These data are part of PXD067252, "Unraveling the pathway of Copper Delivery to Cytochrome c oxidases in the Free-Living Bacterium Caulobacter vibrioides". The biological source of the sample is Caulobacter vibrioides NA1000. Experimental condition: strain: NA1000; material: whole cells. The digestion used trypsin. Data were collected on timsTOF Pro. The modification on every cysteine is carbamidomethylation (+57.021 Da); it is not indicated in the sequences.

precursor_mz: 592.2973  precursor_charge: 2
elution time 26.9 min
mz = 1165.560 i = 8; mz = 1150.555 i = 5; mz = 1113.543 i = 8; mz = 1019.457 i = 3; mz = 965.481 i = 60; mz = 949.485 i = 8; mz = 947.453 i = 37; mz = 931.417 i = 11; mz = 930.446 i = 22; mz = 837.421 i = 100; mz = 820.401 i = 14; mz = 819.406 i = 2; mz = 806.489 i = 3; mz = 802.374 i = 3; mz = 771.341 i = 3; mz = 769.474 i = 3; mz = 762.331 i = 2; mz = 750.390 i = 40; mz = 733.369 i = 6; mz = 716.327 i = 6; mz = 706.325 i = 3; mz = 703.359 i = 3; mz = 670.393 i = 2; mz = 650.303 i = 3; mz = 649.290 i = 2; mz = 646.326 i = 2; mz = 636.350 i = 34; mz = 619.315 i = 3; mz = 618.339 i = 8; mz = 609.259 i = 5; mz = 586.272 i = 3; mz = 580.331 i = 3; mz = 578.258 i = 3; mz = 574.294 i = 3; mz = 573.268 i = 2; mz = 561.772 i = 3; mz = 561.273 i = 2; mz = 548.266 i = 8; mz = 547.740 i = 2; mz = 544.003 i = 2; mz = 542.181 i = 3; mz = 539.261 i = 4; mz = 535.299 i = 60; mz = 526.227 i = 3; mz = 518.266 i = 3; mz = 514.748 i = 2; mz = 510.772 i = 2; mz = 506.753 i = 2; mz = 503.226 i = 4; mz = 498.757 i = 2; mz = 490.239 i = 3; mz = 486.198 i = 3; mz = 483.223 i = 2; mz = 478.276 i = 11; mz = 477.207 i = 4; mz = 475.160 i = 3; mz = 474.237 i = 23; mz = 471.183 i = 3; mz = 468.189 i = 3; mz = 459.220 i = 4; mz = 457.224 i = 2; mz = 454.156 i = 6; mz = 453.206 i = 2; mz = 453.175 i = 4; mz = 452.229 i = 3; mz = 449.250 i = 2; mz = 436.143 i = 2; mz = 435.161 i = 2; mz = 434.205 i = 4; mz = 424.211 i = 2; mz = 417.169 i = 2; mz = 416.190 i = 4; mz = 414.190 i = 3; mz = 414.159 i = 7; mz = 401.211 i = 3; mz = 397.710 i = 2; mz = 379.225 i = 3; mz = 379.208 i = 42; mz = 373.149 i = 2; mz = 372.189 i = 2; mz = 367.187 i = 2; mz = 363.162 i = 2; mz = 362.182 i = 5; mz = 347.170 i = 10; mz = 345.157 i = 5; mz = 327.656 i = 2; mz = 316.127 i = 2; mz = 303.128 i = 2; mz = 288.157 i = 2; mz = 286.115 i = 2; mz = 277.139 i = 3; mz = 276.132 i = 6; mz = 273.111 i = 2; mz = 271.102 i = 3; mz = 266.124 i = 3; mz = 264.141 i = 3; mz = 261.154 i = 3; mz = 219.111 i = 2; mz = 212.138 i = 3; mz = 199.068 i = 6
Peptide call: AFQSNTGVGFR, probability 0.99
Modifications: none | Formula: C52H78N16O16 | Theoretical neutral mass: 1182.5782 Da | Explained intensity: 66% | Bonds covered: 7 of 10 | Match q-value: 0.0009 | Source protein: TonB-dependent receptor (CCNA_00210, A0A0H3C4Q2) | Peptide ends: one end was not made by the enzyme | Order not fixed by the main ion series: A1-F2, G9-R11
Annotation:
219.111	b2
276.132	int(FQ)
303.128	int(SNT)
347.170	b3
362.182	y3-NH3
367.187	y7-NH3++
372.189	int(NTGV)
379.208	y3
416.190	b4-H2O
417.169	b4-NH3
434.205	b4
474.237	y9-H2O++
477.207	int(FQSN)
478.276	y4
518.266	y5-NH3
535.299	y5
548.266	y10-NH3++
618.339	y6-H2O
619.315	y6-NH3
636.350	y6
649.290	b6
706.325	b7
733.369	y7-NH3
750.390	y7
819.406	y8-H2O
820.401	y8-NH3
837.421	y8
947.453	y9-H2O
965.481	y9